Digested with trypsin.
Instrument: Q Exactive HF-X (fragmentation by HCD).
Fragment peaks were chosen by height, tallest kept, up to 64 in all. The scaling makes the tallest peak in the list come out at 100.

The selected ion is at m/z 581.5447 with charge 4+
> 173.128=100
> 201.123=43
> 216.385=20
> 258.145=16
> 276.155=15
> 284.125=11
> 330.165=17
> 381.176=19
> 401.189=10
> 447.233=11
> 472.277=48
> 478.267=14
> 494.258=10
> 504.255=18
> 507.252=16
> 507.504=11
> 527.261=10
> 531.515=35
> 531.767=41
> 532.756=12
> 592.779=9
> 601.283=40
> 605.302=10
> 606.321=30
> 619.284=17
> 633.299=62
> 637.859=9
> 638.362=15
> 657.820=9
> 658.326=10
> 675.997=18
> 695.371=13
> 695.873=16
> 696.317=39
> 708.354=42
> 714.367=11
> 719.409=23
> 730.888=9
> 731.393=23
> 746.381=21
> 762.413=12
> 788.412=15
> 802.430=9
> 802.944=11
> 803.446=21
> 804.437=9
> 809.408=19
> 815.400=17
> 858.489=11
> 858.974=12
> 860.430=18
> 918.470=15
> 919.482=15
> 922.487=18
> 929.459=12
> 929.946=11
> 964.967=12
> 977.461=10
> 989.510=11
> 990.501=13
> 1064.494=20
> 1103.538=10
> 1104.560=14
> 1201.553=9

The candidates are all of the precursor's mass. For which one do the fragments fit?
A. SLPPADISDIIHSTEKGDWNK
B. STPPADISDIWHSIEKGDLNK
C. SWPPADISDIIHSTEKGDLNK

A fits best. Matched b and y fragment ions: 16 for A, 0 for B and 0 for C.

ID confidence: 0.99
Annotated peaks:
a2 173.128
b2 201.123
internal PAD 284.125
internal PPAD 381.176
y10^3 401.189
y3 447.233
internal PPADI 494.258
y18^4 507.252
y18^4 iso1 507.504
y19^4 531.515
y19^4 iso1 531.767
y9^2 532.756
y10-NH3^2 592.779
y10^2 601.283
y5 619.284
y11^2 657.820
y11^2 iso1 658.326
y18^3 675.997
y19^3 708.354
y12^2 714.367
y14^2 815.400
y16^2 929.459
b18-H2O^2 929.946
y17^2 964.967
y8 977.461
y9 1064.494
y10 1201.553
Probably co-isolated: ARFEELNADLFRGTLDPVEK, 4+, precursor 580.80. Ions: y2 276.155, y4 472.277, b4 504.255, b5 633.299, b6 746.381, b7 860.430